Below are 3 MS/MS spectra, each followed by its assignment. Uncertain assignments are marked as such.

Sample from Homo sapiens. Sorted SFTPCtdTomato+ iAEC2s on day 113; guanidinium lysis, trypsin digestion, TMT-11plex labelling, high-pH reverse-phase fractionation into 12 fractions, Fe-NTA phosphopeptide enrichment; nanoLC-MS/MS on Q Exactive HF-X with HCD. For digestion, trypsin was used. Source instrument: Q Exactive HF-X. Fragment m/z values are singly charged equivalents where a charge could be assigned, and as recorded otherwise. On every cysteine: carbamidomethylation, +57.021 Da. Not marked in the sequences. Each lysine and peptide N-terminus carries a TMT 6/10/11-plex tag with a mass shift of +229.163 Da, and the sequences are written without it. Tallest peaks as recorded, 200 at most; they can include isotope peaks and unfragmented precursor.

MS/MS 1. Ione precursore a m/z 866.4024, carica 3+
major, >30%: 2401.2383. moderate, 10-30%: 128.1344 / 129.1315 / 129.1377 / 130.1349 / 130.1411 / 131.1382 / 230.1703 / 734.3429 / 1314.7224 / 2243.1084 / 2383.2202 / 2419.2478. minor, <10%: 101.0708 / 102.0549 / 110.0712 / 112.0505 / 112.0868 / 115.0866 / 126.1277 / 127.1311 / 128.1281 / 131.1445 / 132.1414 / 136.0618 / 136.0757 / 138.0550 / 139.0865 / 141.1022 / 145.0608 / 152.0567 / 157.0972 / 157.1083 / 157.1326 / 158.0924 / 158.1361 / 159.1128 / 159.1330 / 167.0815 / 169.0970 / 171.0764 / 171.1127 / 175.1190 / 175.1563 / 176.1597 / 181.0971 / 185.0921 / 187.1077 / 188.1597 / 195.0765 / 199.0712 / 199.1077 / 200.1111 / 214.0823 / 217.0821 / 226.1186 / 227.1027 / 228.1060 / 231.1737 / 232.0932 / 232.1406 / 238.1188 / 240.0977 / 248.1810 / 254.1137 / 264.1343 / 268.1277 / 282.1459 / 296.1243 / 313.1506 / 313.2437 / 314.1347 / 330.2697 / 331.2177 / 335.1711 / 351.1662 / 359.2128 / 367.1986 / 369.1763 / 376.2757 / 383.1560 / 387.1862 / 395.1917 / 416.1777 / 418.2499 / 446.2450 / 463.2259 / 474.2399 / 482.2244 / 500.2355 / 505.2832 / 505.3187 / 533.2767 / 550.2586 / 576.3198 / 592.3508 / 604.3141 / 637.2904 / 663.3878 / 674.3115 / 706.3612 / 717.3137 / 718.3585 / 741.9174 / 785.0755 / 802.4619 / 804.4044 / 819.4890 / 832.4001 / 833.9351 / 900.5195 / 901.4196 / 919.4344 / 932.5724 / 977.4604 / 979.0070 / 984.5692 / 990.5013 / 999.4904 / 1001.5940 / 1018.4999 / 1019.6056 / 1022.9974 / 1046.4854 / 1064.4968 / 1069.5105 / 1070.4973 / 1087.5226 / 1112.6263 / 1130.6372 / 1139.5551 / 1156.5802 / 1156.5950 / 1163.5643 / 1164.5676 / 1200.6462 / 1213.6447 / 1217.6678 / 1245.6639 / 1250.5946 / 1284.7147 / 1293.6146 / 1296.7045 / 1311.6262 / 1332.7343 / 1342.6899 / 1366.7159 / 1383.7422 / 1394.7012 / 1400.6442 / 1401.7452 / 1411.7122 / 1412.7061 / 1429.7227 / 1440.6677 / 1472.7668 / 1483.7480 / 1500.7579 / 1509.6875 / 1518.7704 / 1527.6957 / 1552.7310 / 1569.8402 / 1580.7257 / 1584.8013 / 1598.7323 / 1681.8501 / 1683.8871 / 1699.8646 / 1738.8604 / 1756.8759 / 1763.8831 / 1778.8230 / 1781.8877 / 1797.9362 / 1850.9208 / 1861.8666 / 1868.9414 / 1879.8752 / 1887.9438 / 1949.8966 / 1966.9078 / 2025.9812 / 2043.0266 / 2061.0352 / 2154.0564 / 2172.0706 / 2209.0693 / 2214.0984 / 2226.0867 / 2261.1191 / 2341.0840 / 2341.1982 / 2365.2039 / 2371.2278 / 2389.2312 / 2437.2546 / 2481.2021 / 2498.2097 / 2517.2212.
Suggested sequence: ESSANNSVS(ph)PSES(ph)LRASEK
Chance of being right: 90%
Lower-ranked matches: ESSANNSVS(ph)PS(ph)ESLRASEK, 5%
These differ only in where the modification sits.
Share of listed intensity explained: 38%
Observed mass: 2596.185 Da
Fragment annotation, assuming the first: 376.2757 (y1), 505.3187 (y2), 592.3508 (y3), 663.3878 (y4), 819.4890 (y5), 932.5724 (y6), 1412.7061 (y10), 359.2128 (b1), 446.2450 (b2), 533.2767 (b3), 604.3141 (b4), 718.3585 (b5), 832.4001 (b6), 919.4344 (b7), 1018.4999 (b8), 802.4619 (y5-NH3), 1001.5940 (y7-H3PO4), 1130.6372 (y8-H3PO4), 1217.6678 (y9-H3PO4), 1314.7224 (y10-H3PO4), 901.4196 (b7-H2O), 1087.5226 (b9-H3PO4), 1400.6442 (b12-H3PO4), 331.2177 (a1), 418.2499 (a2), 505.2832 (a3), 576.3198 (a4), 804.4044 (a6), 990.5013 (a8), 296.1243 (internal-PSE-H2O), 314.1347 (internal-PSE), 102.0549 (immonium E), 112.0868 (immonium R-NH3), 230.1703 (whole tag), 126.1277 (tag reporter), 127.1311 (tag reporter), 128.1281 (tag reporter), 128.1344 (tag reporter), 129.1315 (tag reporter), 129.1377 (tag reporter), 130.1349 (tag reporter), 130.1411 (tag reporter), 131.1382 (tag reporter), 131.1445 (tag reporter), 132.1414 (tag reporter M+1), 231.1737 (whole tag M+1)

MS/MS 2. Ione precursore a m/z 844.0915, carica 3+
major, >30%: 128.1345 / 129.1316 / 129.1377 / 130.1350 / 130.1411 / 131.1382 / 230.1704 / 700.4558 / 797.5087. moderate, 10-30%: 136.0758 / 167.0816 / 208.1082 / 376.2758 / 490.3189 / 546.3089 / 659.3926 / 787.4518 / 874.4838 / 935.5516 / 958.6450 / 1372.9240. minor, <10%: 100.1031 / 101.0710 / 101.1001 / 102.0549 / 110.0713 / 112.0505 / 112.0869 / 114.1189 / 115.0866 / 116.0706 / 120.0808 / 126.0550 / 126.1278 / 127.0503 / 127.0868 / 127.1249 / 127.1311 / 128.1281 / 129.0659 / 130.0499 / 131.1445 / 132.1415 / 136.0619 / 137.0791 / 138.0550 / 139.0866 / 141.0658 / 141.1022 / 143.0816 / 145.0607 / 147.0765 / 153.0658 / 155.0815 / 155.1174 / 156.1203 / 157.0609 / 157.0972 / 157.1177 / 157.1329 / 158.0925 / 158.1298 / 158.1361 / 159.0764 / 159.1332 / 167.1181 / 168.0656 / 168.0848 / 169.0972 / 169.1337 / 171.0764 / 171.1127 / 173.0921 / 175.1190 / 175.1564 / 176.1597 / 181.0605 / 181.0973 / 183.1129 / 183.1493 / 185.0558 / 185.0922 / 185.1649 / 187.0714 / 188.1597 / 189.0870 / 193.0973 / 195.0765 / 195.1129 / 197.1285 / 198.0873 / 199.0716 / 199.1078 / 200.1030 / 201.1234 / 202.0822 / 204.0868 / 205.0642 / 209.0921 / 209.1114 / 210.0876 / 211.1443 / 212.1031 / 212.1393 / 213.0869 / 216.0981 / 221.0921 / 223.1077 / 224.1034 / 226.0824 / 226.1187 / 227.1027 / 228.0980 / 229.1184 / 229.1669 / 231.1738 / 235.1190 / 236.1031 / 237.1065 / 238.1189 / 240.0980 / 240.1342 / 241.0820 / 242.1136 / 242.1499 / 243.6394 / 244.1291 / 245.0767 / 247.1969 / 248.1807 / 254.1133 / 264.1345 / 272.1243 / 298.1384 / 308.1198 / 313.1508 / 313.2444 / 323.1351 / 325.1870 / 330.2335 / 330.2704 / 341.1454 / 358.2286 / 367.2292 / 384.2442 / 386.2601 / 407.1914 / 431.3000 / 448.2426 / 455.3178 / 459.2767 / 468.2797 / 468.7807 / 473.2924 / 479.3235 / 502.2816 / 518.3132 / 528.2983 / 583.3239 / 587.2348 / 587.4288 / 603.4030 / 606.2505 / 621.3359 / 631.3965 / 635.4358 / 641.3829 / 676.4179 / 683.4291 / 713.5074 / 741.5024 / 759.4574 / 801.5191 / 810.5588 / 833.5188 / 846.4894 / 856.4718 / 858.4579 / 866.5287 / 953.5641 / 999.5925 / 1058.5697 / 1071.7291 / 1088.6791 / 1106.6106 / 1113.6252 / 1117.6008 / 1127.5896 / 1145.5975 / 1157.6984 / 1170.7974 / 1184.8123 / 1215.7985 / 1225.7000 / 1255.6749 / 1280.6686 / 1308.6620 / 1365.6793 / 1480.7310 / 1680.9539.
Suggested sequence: QTSIQSPSSYGNSS(ph)PPLNK
Chance of being right: 90%
Lower-ranked matches: QTSIQSPSSYGNS(ph)SPPLNK, 5%
These differ only in where the modification sits.
Share of listed intensity explained: 73%
Observed mass: 2529.253 Da
Fragment annotation, assuming the first: 376.2758 (y1), 490.3189 (y2), 603.4030 (y3), 700.4558 (y4), 797.5087 (y5), 358.2286 (b1), 459.2767 (b2), 546.3089 (b3), 659.3926 (b4), 787.4518 (b5), 874.4838 (b6), 1058.5697 (b8), 1145.5975 (b9), 1308.6620 (b10), 1365.6793 (b11), 473.2924 (y2-NH3), 683.4291 (y4-NH3), 866.5287 (y6-H3PO4), 953.5641 (y7-H3PO4), 528.2983 (b3-H2O), 641.3829 (b4-H2O), 856.4718 (b6-H2O), 1127.5896 (b9-H2O), 330.2335 (a1), 518.3132 (a3), 631.3965 (a4), 759.4574 (a5), 846.4894 (a6), 1117.6008 (a9), 1280.6686 (a10), 157.0972 (internal-SP-CO), 167.0816 (internal-SP-H2O), 167.1181 (internal-PP-CO), 171.0764 (internal-TS-H2O), 183.1129 (internal-SI-H2O), 183.1493 (internal-PL-CO), 185.0922 (internal-SP), 189.0870 (internal-TS), 193.0973 (internal-YG-CO), 195.1129 (internal-PP), 198.0873 (internal-QS-H2O), 201.1234 (internal-SI), 202.0822 (internal-NS), 211.1443 (internal-PL), 216.0981 (internal-QS), 221.0921 (internal-YG), 242.1499 (internal-IQ), 254.1133 (internal-SPS-H2O), 272.1243 (internal-SPS), 313.1508 (internal-QSP), 325.1870 (internal-PLN), 606.2505 (internal-PSSYGN), 101.0710 (immonium Q), 136.0758 (immonium Y), 230.1704 (whole tag), 126.1278 (tag reporter), 127.1249 (tag reporter), 127.1311 (tag reporter), 128.1281 (tag reporter), 128.1345 (tag reporter), 129.1316 (tag reporter), 129.1377 (tag reporter), 130.1350 (tag reporter), 130.1411 (tag reporter), 131.1382 (tag reporter), 131.1445 (tag reporter), 132.1415 (tag reporter M+1), 137.0791 (immonium Y M+1), 168.0848 (internal-SP-H2O M+1), 231.1738 (whole tag M+1)

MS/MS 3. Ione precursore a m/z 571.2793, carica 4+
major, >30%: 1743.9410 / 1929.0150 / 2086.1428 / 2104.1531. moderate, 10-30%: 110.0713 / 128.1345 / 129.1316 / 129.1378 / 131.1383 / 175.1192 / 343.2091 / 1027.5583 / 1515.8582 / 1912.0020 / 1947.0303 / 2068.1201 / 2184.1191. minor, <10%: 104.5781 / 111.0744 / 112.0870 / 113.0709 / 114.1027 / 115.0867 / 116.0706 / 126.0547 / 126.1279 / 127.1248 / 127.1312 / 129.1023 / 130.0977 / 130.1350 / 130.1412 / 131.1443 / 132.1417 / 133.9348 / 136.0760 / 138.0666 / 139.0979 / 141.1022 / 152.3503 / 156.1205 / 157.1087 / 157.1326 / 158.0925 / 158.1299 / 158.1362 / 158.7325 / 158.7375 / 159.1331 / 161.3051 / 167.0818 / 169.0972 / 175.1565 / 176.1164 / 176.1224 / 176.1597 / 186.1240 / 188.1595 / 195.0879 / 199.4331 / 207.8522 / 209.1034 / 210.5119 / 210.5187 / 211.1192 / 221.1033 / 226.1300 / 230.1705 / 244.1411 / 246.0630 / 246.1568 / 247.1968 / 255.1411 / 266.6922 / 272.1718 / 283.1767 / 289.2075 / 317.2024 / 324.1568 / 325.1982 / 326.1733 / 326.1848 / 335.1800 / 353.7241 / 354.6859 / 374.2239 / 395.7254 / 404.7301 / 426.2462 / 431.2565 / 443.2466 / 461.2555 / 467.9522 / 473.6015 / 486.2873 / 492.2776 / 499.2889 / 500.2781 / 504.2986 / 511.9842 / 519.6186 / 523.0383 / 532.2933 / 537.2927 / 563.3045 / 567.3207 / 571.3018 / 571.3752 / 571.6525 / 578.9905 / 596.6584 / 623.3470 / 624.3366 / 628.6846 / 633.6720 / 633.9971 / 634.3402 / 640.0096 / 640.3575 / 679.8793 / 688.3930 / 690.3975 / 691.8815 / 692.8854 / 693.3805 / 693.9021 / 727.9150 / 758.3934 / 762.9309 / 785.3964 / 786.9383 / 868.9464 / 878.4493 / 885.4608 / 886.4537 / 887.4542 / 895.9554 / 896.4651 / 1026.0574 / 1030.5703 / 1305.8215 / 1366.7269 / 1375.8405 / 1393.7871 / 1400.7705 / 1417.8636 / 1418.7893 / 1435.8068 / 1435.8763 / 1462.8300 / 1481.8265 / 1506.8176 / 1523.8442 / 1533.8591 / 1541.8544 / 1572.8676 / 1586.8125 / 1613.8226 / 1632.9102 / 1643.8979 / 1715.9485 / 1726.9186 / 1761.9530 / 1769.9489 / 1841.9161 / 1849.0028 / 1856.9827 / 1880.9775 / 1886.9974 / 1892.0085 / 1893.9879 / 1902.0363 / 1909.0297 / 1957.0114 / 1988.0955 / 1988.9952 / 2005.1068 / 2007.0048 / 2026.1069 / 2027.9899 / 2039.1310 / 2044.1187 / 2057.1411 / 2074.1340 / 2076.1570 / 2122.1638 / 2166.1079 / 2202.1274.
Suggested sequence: SGSAHGSGKS(ph)ARHT(ph)PAR
Chance of being right: 60%
Lower-ranked matches: SGSAHGS(ph)GKSARHT(ph)PAR, 35%
These differ only in where the modification sits.
Observed mass: 2281.088 Da
Fragment annotation, assuming the first: 175.1192 (y1), 246.1568 (y2), 343.2091 (y3), 317.2024 (b1), 374.2239 (b2), 461.2555 (b3), 532.2933 (b4), 335.1800 (b5++), 157.1087 (y1-H2O), 158.0925 (y1-NH3), 325.1982 (y3-H2O), 326.1848 (y3-NH3), 426.2462 (y4-H3PO4), 563.3045 (y5-H3PO4), 395.7254 (y7-H3PO4++), 758.3934 (y12-H3PO4++), 443.2466 (b3-H2O), 326.1733 (b5-H2O++), 354.6859 (b6-H2O++), 1523.8442 (b12-H3PO4), 1841.9161 (b14-H3PO4), 289.2075 (a1), 504.2986 (a4), 110.0713 (immonium H), 112.0870 (immonium R-NH3), 230.1705 (whole tag), 126.1279 (tag reporter), 127.1248 (tag reporter), 127.1312 (tag reporter), 128.1345 (tag reporter), 129.1316 (tag reporter), 129.1378 (tag reporter), 130.1350 (tag reporter), 130.1412 (tag reporter), 131.1383 (tag reporter), 131.1443 (tag reporter), 111.0744 (immonium H M+1), 132.1417 (tag reporter M+1), 176.1224 (y1 M+1)